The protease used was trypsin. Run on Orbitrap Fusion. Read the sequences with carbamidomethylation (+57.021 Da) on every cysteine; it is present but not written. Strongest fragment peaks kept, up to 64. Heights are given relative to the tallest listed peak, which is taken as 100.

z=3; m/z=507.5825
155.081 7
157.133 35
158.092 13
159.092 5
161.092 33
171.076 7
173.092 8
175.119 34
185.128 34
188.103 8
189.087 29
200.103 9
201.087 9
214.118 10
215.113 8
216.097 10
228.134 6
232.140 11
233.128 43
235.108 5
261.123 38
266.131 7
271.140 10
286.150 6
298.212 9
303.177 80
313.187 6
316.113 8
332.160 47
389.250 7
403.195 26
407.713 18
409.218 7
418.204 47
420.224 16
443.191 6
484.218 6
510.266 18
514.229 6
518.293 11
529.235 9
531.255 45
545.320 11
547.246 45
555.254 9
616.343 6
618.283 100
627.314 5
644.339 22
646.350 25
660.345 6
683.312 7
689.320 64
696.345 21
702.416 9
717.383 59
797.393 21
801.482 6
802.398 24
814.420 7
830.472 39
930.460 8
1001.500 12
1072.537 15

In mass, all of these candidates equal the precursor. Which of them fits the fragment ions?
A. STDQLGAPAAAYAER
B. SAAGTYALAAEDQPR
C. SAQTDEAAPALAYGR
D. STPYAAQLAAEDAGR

D, namely STPYAAQLAAEDAGR. Totals of matched b and y ions: 3 for A, 1 for B, 2 for C and 12 for D.

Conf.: 0.99
Fragment annotation: 618.28 y6, 303.18 y3, 689.32 y7, 332.16 internal-PYA, 418.20 y4, 531.26 internal-PYAAQ, 547.25 y5, 233.13 internal-PY-CO, 261.12 internal-PY, 157.13 internal-LA-CO, 185.13 internal-LA, 175.12 y1, 161.09 a2, 189.09 b2, 403.20 internal-PYAA, 802.40 y8, 644.34 internal-PYAAQL, 1072.54 y11, 158.09 y1-NH3, 1001.50 y10, 232.14 y2, 271.14 internal-AAQ, 529.24 y5-H2O, 201.09 internal-AE, 200.10 internal-AQ, 173.09 internal-AE-CO, 930.46 y9, 215.11 y2-NH3, 316.11 internal-AED, 171.08 b2-H2O, 313.19 internal-AQL, 286.15 y3-NH3, 235.11 internal-YA
Likely also present: NTTWTFSR (2+), giving 216.10 b2, 409.22 y3, 510.27 y4, 696.35 y5, 797.39 y6